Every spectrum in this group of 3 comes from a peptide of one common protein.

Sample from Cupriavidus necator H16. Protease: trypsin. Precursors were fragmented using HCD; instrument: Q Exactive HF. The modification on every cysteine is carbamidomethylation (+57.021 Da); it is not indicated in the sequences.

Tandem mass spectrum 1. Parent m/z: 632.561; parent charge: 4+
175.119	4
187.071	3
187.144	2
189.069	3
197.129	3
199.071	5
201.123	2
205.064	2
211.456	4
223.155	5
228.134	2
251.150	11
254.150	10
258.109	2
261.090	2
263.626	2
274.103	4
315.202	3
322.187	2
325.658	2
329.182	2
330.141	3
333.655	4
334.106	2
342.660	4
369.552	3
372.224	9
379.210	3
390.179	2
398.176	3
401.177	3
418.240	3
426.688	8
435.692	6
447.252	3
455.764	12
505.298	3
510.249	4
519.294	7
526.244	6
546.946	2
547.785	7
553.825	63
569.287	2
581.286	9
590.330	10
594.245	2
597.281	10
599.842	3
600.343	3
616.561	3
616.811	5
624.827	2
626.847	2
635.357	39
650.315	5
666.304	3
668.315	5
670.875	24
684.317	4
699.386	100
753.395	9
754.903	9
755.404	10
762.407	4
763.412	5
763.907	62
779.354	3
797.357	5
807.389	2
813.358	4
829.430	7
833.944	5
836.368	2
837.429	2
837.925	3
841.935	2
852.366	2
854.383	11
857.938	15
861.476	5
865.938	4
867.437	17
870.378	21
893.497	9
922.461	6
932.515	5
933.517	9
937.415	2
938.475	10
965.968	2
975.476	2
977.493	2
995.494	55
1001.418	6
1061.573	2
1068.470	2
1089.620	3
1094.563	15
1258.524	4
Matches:
  HLAGM(+15.99)ASEGMEGAYPVPLRSPQGR	99%
Peak annotations:
y1: 175.119
internal EG: 187.071
internal GM: 189.069
internal PV: 197.129
internal GM(+15.99): 205.064
a2: 223.155
b2: 251.150
internal EGA: 258.109
internal ME: 261.090
b5^2+: 263.626
internal SEG: 274.103
b3: 322.187
b7-H2O^2+: 333.655
b7^2+: 342.660
y10^3+: 369.552
b4: 379.210
b8-H2O^2+: 398.176
b9-H2O^2+: 426.688
b9^2+: 435.692
y8-NH3^2+: 447.252
y8^2+: 455.764
y9^2+: 505.298
b5: 526.244
y10^2+: 553.825
a6: 569.287
b12^2+: 594.245
b6: 597.281
precursor-CH4SO^4+: 616.561
precursor-CH4SO^4+ iso1: 616.811
y11-NH3^2+: 626.847
y11^2+: 635.357
b7-H2O: 666.304
y12^2+: 670.875
b7: 684.317
y13^2+: 699.386
y14-H2O^2+: 754.903
y14-H2O^2+ iso1: 755.404
y14^2+: 763.907
b8: 813.358
y15^2+: 829.430
b9-H2O: 852.366
y16^2+: 857.938
b9: 870.378
y8-NH3: 893.497
y17^2+: 922.461
b10-CH4SO: 937.415
y18^2+: 965.968
b10: 1001.418
y10-NH3: 1089.620
b13: 1258.524

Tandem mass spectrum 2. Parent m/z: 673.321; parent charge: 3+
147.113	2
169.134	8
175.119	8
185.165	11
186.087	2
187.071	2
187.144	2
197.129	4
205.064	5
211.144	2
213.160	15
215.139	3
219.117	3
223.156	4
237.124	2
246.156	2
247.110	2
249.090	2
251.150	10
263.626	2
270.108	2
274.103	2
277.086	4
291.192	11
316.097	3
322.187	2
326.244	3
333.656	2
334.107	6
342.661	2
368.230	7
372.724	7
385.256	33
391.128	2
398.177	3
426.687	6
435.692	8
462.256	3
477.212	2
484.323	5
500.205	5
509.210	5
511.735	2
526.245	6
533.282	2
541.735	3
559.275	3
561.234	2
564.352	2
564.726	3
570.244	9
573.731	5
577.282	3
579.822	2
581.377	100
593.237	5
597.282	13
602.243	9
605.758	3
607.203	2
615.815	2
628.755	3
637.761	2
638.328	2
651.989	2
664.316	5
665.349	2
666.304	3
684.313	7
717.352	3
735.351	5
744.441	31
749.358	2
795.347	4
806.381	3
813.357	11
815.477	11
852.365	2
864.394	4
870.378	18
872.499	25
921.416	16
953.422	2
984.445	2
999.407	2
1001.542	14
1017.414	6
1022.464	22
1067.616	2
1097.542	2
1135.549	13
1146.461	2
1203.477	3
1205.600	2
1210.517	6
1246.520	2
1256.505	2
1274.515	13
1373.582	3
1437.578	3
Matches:
  HLAGM(+15.99)ASEGM(+15.99)EGAYPVPLR	99%
Peak annotations:
internal PV-CO: 169.134
y1: 175.119
internal EG: 187.071
internal PV: 197.129
internal GM(+15.99): 205.064
internal PL: 211.144
a2: 223.156
internal M(+15.99)E-CO: 249.090
b2: 251.150
b5^2+: 263.626
internal SEG: 274.103
internal M(+15.99)E: 277.086
y5^2+: 291.192
internal EGM(+15.99)-H2O: 316.097
b3: 322.187
b7-H2O^2+: 333.656
internal EGM(+15.99): 334.107
b7^2+: 342.661
y3-NH3: 368.230
y6^2+: 372.724
y3: 385.256
internal GM(+15.99)EG: 391.128
b8-H2O^2+: 398.177
b9-H2O^2+: 426.687
b9^2+: 435.692
y4: 484.323
b10-H2O^2+: 500.205
b10^2+: 509.210
b5: 526.245
b6-CH4SO: 533.282
y5-NH3: 564.352
b11-H2O^2+: 564.726
b11^2+: 573.731
y5: 581.377
b12-H2O^2+: 593.237
b6: 597.282
b12^2+: 602.243
b13-H2O^2+: 628.755
b13^2+: 637.761
precursor-CH4SO^3+: 651.989
b7-H2O: 666.304
b7: 684.313
y6: 744.441
b8-CH4SO: 749.358
b8-H2O: 795.347
b9-CH4SO: 806.381
b8: 813.357
y7: 815.477
b9-H2O: 852.365
b9: 870.378
y8: 872.499
b10-CH4SO: 953.422
b10-H2O: 999.407
y9: 1001.542
b10: 1017.414
b11: 1146.461
b12: 1203.477
y11: 1205.600
b13-CH4SO: 1210.517
a13: 1246.520
b13-H2O: 1256.505
b13: 1274.515
b14-CH4SO: 1373.582
b14: 1437.578

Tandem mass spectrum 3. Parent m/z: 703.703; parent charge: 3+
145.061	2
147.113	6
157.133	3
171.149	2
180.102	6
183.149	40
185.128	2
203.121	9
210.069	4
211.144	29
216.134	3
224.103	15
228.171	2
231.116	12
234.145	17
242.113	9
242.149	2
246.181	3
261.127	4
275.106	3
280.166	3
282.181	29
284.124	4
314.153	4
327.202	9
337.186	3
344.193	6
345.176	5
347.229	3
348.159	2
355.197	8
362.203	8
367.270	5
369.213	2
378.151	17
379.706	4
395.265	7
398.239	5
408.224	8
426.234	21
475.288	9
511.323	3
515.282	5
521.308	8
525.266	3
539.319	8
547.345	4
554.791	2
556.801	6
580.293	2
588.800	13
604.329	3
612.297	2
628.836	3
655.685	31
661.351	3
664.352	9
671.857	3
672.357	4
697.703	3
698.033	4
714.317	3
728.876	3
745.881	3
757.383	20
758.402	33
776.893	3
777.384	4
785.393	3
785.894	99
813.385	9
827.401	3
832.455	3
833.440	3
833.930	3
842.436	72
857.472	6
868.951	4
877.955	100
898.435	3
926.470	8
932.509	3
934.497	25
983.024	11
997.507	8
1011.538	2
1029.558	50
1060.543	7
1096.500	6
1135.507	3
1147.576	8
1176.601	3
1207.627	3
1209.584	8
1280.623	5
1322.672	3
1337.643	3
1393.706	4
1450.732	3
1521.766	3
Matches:
  GSPLALGGEAAGRDVPGEIQSK	99%
Peak annotations:
b2: 145.061
y1: 147.113
internal LA-CO: 157.133
internal PL-CO: 183.149
internal LA: 185.128
internal PL: 211.144
y2-H2O: 216.134
b3-H2O: 224.103
y2: 234.145
b3: 242.113
internal IQ: 242.149
internal PLA: 282.181
internal PGE: 284.124
a4: 327.202
b4-H2O: 337.186
y3-H2O: 344.193
y3-NH3: 345.176
b4: 355.197
y3: 362.203
internal SPLA: 369.213
y7^2+: 379.706
internal PLAL: 395.265
a5: 398.239
b5-H2O: 408.224
b5: 426.234
y4: 475.288
a6: 511.323
b6-H2O: 521.308
internal PGEIQ: 525.266
b6: 539.319
y5: 604.329
internal PGEIQS: 612.297
y12^2+: 628.836
y20^3+: 655.685
y6: 661.351
y13^2+: 664.352
precursor-H2O^3+: 697.703
precursor-NH3^3+: 698.033
y14^2+: 728.876
y15^2+: 757.383
y7: 758.402
y16-H2O^2+: 776.893
y16-NH3^2+: 777.384
y16^2+: 785.894
y17-NH3^2+: 833.930
y17^2+: 842.436
y8: 857.472
y18-H2O^2+: 868.951
y18^2+: 877.955
y19^2+: 934.497
y20^2+: 983.024

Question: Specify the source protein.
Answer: fructose-bisphosphatase (PHG027, Q7WXT9).

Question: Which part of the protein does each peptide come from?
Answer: GSPLALGGEAAGRDVPGEIQSK (49-70), HLAGMASEGMEGAYPVPLR (88-106), HLAGMASEGMEGAYPVPLRSPQGR (88-111).

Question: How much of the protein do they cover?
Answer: They cover 46 of 221 residues (21%).